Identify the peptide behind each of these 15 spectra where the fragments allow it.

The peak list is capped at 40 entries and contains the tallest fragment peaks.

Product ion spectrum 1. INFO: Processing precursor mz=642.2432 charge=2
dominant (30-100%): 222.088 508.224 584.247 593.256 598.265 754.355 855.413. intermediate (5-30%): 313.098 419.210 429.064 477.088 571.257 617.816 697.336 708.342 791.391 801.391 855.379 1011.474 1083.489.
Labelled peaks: 593.256 precursor-H3PO4 2+; 754.355 y(6); 855.413 y(7); 598.265 y(4); 508.224 y(8) 2+; 697.336 y(5)
Best hit: S(+79.97)TC(+57.02)TGVEM(+15.99)FR - medium, 65%; or ST(+79.97)C(+57.02)TGVEM(+15.99)FR - very low, 30%
Precursor neutral mass: 1282.472 Da

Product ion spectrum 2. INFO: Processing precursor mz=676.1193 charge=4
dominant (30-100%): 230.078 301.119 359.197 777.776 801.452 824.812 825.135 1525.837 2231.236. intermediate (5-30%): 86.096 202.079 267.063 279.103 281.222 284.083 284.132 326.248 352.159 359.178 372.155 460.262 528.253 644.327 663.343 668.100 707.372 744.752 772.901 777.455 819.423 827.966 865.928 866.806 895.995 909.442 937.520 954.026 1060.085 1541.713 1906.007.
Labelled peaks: 2231.236 y(20); 230.078 b(2); 301.119 b(3); 359.197 y(3); 1525.837 y(14); 824.812 y(23) 3+; 202.079 a(2); 326.248 internal VLL; 1906.007 y(17); 777.455 y(21) 3+; 895.995 y(16) 2+; 644.327 b(13)-NH3 2+; 86.096 imm L/I; 284.083 b(3)-NH3; 372.155 b(4)
Best hit: NDAAVLLVDHQAGLLSLVRDIEPDK - fairly high, 90%
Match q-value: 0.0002 | Precursor neutral mass: 2700.448 Da

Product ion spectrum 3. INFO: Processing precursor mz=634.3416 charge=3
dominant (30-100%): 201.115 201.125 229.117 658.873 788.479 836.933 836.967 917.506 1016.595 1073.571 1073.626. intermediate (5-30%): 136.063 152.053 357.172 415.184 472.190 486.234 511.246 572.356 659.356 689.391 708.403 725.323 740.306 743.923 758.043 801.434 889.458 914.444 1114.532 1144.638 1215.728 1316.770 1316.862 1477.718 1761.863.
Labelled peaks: 658.873 y(13) 2+; 917.506 y(8); 201.125 a(2); 229.117 b(2); 836.933 y(17) 2+; 801.434 y(16) 2+; 689.391 y(6); 1144.638 y(11); 415.184 b(4); 708.403 y(14) 2+; 743.923 y(15) 2+
Best hit: DIADAVTAAGVEVAKSEVR - fairly high, 90%
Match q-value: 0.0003 | Precursor neutral mass: 1900.003 Da

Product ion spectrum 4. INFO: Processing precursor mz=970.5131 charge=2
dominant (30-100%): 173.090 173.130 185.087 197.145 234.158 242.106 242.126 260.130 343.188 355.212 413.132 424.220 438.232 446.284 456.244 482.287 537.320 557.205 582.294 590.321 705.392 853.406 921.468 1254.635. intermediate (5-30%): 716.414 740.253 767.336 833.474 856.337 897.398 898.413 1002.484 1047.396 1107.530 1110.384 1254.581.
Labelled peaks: 260.130 b(3); 173.090 b(2); 921.468 y(9); 1254.635 y(12); 705.392 y(7); 833.474 b(8)
Best hit: TASLITVFSVSEDGSVLSK - fairly high, 90%
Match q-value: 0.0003 | Precursor neutral mass: 1939.012 Da

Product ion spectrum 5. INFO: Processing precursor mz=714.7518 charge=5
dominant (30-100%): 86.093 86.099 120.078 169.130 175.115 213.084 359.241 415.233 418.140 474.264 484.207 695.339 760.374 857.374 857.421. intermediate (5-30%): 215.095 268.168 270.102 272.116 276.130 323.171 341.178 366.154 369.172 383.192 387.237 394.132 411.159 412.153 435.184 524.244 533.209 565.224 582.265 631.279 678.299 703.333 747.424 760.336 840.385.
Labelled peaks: 857.421 y(8); 474.264 y(4); 415.233 internal PVFA; 484.207 internal PDGVD; 695.339 b(7)-NH3; 359.241 y(3); 86.099 imm L/I; 411.159 b(4)-H2O; 703.333 y(6); 524.244 b(5)-H2O; 412.153 b(4)-NH3; 840.385 y(8)-NH3
Best hit: EANNLGIPVFAIVDTNSDPDGVDFVIPGNDDAIR - low, 60%
Precursor neutral mass: 3568.723 Da

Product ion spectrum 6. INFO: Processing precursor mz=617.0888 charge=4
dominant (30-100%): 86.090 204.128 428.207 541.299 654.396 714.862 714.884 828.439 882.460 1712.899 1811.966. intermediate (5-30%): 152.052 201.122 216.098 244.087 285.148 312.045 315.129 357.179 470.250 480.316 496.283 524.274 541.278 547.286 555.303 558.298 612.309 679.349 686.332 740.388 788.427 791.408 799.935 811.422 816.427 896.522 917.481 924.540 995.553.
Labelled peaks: 1712.899 y(18); 541.299 b(5); 654.396 b(6); 882.460 y(9); 428.207 b(4); 714.862 y(14) 2+; 1811.966 y(19); 828.439 y(17) 2+; 679.349 y(13) 2+; 811.422 y(8); 995.553 y(10); 612.309 y(6); 924.540 b(10); 357.179 internal DQL; 524.274 b(5)-NH3; 740.388 y(7); 791.408 y(16)-NH3 2+; 799.935 y(16) 2+; 216.098 internal NT; 896.522 a(10); 555.303 y(5)
Best hit: IADQLIVGGGIANTFIAAQGHDVGK - fairly high, 90%
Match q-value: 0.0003 | Precursor neutral mass: 2464.326 Da

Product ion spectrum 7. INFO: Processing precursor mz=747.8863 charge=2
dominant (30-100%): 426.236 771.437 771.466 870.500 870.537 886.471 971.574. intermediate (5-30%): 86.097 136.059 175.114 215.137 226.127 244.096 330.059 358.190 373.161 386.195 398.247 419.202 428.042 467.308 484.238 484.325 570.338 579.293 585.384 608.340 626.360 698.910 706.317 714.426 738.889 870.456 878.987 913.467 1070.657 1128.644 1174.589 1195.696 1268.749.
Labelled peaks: 771.437 y(7); 870.500 y(8); 426.236 b(5)-H3PO4; 484.325 y(4); 626.360 b(7)-H3PO4; 738.889 precursor-H2O 2+; 714.426 y(6); 706.317 b(7)-H2O; 86.097 imm L/I; 913.467 b(10)-H3PO4
Best hit: LSGS(+79.97)VTVGETPVIR - medium, 70%; or LS(+79.97)GSVTVGETPVIR - very low, 15%
Precursor neutral mass: 1493.758 Da

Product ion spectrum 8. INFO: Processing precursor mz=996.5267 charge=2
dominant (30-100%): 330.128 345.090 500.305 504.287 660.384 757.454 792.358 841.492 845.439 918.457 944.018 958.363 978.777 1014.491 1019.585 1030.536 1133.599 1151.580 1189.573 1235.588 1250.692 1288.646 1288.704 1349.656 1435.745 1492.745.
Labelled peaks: 1288.646 y(12); 1189.573 y(11); 845.439 y(8); 330.128 internal AEE; 1492.745 y(14); 500.305 b(5)
Best hit: VVTLSGFVESQAQAEEAVK - low, 60%
Precursor neutral mass: 1991.039 Da

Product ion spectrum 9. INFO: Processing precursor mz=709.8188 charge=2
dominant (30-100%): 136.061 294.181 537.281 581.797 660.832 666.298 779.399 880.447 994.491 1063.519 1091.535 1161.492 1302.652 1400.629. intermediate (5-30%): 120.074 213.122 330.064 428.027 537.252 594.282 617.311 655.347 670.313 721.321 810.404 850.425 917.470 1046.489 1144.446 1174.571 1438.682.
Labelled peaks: 660.832 precursor-H3PO4 2+; 1063.519 y(9)-H3PO4; 779.399 y(6); 880.447 y(7); 994.491 y(8); 1161.492 y(9); 294.181 y(2); 581.797 y(10)-H3PO4 2+; 655.347 b(7)-H3PO4
Best hit: TGVS(+79.97)NTLENEFK - high, 99%
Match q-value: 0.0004 | Precursor neutral mass: 1417.623 Da

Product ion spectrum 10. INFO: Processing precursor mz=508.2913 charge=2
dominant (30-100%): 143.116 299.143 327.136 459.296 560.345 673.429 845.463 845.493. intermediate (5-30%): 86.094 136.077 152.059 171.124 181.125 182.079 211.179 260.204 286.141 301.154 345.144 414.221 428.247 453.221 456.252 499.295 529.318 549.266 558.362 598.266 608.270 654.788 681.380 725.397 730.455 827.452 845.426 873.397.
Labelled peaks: 560.345 y(5); 845.463 y(8); 143.116 a(2); 673.429 y(6); 459.296 y(4); 499.295 precursor-H2O 2+; 730.455 y(7); 286.141 b(3); 301.154 internal TAQ; 456.252 b(5); 827.452 y(8)-H2O
Best hit: GIDGLTAQLK - high, 99%
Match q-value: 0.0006 | Precursor neutral mass: 1014.568 Da

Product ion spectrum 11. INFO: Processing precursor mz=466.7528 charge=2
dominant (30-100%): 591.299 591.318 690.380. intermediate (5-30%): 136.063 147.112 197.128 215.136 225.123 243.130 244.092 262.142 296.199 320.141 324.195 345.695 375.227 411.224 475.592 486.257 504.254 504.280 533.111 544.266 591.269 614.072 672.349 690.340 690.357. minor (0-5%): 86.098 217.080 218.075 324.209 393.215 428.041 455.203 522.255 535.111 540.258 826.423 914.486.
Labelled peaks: 591.299 y(5); 215.136 a(2); 690.357 y(6); 262.142 y(2); 324.195 b(3)-H2O; 375.227 y(3); 243.130 b(2); 225.123 b(2)-H2O; 411.224 b(4)-H2O; 147.112 y(1); 486.257 y(4)-H2O; 672.349 y(6)-H2O; 217.080 internal SE; 86.098 imm L/I; 540.258 b(5)-H2O
Best hit: EIVSELDK - high, 99%
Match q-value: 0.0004 | Precursor neutral mass: 931.491 Da

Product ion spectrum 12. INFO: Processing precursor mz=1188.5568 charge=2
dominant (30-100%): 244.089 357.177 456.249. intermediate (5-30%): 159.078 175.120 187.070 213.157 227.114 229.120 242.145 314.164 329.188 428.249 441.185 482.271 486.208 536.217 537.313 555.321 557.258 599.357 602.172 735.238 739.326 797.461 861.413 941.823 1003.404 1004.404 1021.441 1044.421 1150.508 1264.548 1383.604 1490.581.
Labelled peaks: 244.089 b(3); 357.177 b(4); 456.249 b(5); 187.070 b(2); 229.120 internal VE; 175.120 y(1); 159.078 a(2); 537.313 b(6)-H2O; 1004.404 y(8)-NH3; 861.413 y(7); 1021.441 y(8); 1264.548 y(11); 555.321 b(6); 797.461 b(8); 1150.508 y(9)
Best hit: DAGLVVEIAPFGGEC(+57.02)SQNEIDR - fairly high, 90%
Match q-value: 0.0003 | Precursor neutral mass: 2375.099 Da

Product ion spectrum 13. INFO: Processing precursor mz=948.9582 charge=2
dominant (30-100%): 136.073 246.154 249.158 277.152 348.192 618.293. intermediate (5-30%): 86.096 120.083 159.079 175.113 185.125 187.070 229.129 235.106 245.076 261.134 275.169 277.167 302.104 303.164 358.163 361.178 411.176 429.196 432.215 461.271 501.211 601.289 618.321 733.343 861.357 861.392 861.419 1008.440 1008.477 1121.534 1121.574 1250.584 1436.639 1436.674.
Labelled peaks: 249.158 a(2); 277.152 b(2); 246.154 y(2); 136.073 imm Y; 618.293 y(5); 348.192 b(3); 86.096 imm L/I; 861.392 y(8); 1121.534 y(10); 1436.639 y(13); 187.070 internal AD; 1008.440 y(9); 245.076 internal DE; 185.125 internal LA; 229.129 y(2)-NH3; 432.215 y(4); 429.196 internal IADE; 361.178 y(3); 120.083 imm F; 1250.584 y(11); 461.271 b(4)
Best hit: YLAIADELFGADWADAR - high, 99%
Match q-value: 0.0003 | Precursor neutral mass: 1895.902 Da

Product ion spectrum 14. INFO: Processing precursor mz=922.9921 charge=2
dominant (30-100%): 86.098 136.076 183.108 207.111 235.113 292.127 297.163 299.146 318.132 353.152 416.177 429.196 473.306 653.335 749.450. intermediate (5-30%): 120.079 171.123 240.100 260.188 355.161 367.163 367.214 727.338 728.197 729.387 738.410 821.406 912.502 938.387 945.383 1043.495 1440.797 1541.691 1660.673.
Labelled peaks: 136.076 imm Y; 292.127 b(3); 86.098 imm L/I; 207.111 a(2); 416.177 internal SEQA; 473.306 y(5); 749.450 y(7); 912.502 y(8)
Best hit: YAGLSEQALYYIGGVIK - fairly high, 90%
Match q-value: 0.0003 | Precursor neutral mass: 1843.970 Da

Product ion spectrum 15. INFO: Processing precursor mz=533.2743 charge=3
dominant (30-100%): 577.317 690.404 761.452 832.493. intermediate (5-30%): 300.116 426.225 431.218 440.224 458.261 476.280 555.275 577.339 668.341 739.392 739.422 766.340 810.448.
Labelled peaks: 690.404 y(6); 577.317 y(5); 832.493 y(8); 761.452 y(7); 555.275 b(6)-H3PO4; 766.340 b(7); 476.280 y(4); 739.392 b(8)-H3PO4; 810.448 b(9)-H3PO4; 458.261 y(4)-H2O; 431.218 internal ITES
Best hit: AALES(+79.97)TLAAITESLK - medium, 80%; or AALEST(+79.97)LAAITESLK - very low, 10%
Precursor neutral mass: 1596.801 Da

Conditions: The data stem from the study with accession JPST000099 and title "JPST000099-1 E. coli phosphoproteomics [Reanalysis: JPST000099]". The specimen is from Escherichia coli. Bacterial proteins digested, phosphopeptides enriched with an optimised protocol, analysed by LC-MS/MS on a TripleTOF 5600. The protease here was trypsin. Spectra from TripleTOF 5600.